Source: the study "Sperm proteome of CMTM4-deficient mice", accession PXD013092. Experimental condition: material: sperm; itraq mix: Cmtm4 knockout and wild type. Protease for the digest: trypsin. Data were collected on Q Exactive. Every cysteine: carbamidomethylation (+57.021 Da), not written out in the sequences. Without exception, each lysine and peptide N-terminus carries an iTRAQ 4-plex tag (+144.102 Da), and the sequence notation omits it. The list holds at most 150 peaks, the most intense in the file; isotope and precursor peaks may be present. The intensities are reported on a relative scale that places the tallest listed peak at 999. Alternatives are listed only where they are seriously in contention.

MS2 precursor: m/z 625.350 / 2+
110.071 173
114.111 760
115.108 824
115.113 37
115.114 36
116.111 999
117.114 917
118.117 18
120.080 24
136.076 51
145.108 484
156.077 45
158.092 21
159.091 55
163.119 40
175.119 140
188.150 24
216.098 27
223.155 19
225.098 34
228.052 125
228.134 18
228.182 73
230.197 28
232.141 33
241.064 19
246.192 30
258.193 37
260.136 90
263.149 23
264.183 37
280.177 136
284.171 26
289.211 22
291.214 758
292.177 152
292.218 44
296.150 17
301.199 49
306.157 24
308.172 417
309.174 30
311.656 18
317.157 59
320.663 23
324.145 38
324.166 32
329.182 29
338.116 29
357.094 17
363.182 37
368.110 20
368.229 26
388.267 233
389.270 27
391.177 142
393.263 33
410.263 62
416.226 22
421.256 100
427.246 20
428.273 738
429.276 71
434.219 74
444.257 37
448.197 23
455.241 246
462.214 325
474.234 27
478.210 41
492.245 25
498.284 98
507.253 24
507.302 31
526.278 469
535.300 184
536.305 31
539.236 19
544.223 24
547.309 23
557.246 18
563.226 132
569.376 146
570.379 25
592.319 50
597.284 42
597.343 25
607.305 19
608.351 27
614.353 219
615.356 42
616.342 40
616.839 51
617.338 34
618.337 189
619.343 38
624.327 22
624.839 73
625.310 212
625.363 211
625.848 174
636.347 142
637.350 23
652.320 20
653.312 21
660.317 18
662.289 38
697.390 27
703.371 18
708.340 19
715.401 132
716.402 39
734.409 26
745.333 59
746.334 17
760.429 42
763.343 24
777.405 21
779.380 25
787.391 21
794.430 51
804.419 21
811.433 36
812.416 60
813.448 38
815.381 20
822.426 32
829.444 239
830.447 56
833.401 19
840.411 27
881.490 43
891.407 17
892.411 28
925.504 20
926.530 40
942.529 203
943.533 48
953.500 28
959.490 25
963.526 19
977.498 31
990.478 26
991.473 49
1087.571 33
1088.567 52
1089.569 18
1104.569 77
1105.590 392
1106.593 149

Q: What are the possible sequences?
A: YINTWHK
Probability correct: 99%

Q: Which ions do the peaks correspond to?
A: 110.07 immonium H, 114.11 reporter ion, 115.11 reporter ion, 115.11 reporter ion, 115.11 reporter ion, 116.11 reporter ion, 117.11 reporter ion, 118.12 reporter ion 13C, 136.08 immonium Y, 145.11 cleaved tag, 159.09 immonium W, 216.10 int NT, 228.13 int IN, 280.18 a1, 291.21 y1, 292.22 y1 13C, 296.15 int WH-CO, 308.17 b1, 309.17 b1 13C, 324.15 int WH, 329.18 int INT, 393.26 a2, 410.26 y2-H2O, 421.26 b2, 428.27 y2, 429.28 y2 13C, 507.30 a3, 535.30 b3, 536.31 b3 13C, 539.24 int NTWH, 608.35 a4, 614.35 y3, 615.36 y3 13C, 616.34 p-H2O^2+, 616.84 p-NH3^2+, 617.34 p-NH3^2+ 13C, 618.34 b4-H2O, 619.34 b4-H2O 13C, 636.35 b4, 637.35 b4 13C, 697.39 y4-H2O, 715.40 y4, 716.40 y4 13C, 794.43 a5, 804.42 b5-H2O, 811.43 y5-H2O, 812.42 y5-NH3, 822.43 b5, 829.44 y5, 830.45 y5 13C, 925.50 y6-NH3, 942.53 y6, 943.53 y6 13C, 959.49 b6

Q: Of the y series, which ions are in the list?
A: y1, y2, y3, y4, y5 and y6.